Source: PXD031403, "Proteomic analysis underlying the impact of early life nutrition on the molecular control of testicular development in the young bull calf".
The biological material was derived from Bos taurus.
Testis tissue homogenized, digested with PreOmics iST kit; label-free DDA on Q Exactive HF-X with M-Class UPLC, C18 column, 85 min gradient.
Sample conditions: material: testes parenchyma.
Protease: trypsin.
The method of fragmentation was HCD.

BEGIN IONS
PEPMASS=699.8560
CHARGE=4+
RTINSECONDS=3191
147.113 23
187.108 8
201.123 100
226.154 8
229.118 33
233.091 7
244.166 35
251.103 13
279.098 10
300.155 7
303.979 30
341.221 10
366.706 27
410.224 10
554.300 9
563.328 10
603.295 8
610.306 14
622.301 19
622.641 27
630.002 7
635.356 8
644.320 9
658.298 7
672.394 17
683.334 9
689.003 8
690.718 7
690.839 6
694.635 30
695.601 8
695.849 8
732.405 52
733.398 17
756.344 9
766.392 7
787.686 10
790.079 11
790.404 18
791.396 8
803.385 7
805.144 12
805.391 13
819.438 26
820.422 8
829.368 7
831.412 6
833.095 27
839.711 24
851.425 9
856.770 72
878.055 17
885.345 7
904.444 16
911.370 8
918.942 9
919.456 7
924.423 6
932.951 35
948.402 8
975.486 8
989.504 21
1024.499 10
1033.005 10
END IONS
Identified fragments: y1 +K = 147.113, y6 = 635.356, y7 +P = 732.405, y7²⁺ = 366.706, y8 +S = 819.438, y8²⁺ = 410.224, y21³⁺ = 766.392, y22³⁺ +A = 790.079, y23³⁺ +E = 833.095, y24³⁺ +A = 856.770, b2 +DL = 229.118, b3 +A = 300.155, b16²⁺ = 904.444, b16³⁺ = 603.295, b17²⁺ +G = 932.951, b17³⁺ = 622.301, b18²⁺ +L = 989.504, b19²⁺ +S = 1033.005, b19³⁺ = 689.003, b15-H2O²⁺ = 831.412, b17-NH3²⁺ = 924.423, b19-NH3²⁺ = 1024.499, a2 = 201.123, prec-NH3⁴⁺ = 695.601, b17³⁺ isotope = 622.641, prec-NH3⁴⁺ isotope = 695.849
Putative IDs:
1. DLAEAHREALSRDQSQGLSPAQAFAK (good, 90%)
Modifications: none; Monoisotopic mass: 2795.3951 Da; Backbone bonds with an ion: 10 of 25; Organism: Bos taurus; Measured neutral mass: 2795.395 Da; Residues whose order the peaks leave open: D1-L2, H6-Q16, A21-A25